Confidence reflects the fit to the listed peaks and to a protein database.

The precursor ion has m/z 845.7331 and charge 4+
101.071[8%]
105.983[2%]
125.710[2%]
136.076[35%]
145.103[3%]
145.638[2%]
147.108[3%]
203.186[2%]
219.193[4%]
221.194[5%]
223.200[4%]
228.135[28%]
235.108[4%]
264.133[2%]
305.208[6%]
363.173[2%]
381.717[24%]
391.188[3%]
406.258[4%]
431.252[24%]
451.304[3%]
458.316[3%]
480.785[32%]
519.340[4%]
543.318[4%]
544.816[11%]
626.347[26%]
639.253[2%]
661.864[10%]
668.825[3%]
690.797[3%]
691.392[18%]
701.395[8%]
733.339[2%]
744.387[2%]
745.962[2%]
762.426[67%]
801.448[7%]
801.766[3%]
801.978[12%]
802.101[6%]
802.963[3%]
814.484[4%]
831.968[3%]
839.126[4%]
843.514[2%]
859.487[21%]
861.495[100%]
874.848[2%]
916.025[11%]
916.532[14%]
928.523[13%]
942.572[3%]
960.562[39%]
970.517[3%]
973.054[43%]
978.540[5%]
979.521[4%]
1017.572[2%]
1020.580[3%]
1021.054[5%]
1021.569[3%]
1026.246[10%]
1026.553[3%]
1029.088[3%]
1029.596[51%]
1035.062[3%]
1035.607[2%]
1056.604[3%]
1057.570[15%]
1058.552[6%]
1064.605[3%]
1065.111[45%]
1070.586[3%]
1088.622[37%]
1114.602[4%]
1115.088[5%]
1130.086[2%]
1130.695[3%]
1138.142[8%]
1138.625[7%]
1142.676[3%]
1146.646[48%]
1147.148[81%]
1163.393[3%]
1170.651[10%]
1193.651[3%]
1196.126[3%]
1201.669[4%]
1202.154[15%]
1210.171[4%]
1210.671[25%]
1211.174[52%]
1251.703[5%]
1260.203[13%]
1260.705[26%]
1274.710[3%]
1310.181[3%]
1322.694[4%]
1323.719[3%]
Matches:
* [iTRAQ8plex]-TLGDAVVQYALNIDK[iTRAQ8plex]LENLNEAVLR (secure, 99%)
Mods: an iTRAQ 8-plex tag on the N-terminus and an iTRAQ 8-plex tag on K15 | Elemental formula: C136[13C]14H251N39[15N]2O46 | Monoisotopic mass: 3378.8972 Da | Mass error: +1.8 ppm | Bonds covered: 19 of 24 | Species: Phaeodactylum tricornutum | Precursor neutral mass: 3378.903 Da | Order not fixed by the main ion series: G3-D4, N20-E21, A22-R25
Fragment assignments:
mz,ion
458.316,y4
701.395,y6
814.484,y7
928.523,y8
1057.570,y9
1170.651,y10
801.978,y11^2
859.487,y12^2
916.025,y13^2
973.054,y14^2
1029.596,y15^2
1065.111,y16^2
1146.646,y17^2
1210.671,y18^2
1260.203,y19^2
406.258,b1
519.340,b2
691.392,b4
762.426,b5
861.495,b6
960.562,b7
1088.622,b8
1251.703,b9
1020.580,y15-H2O^2
1056.604,y16-NH3^2
1138.142,y17-NH3^2
1201.669,y18-H2O^2
1202.154,y18-NH3^2
942.572,b7-H2O
1274.710,b18-H2O^2
228.135,internal VQ
235.108,internal YA
101.071,imm Q
136.076,imm Y
916.532,y13^2 isotope
1147.148,y17^2 isotope
1211.174,y18^2 isotope
1260.705,y19^2 isotope

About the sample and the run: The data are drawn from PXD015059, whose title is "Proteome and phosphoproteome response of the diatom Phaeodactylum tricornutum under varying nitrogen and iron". Sample from Phaeodactylum tricornutum. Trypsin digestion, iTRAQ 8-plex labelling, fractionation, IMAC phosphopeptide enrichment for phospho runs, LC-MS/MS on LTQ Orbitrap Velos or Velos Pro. Sample details: material: cells. The enzyme used for digestion was trypsin. Spectra were acquired on LTQ Orbitrap Velos.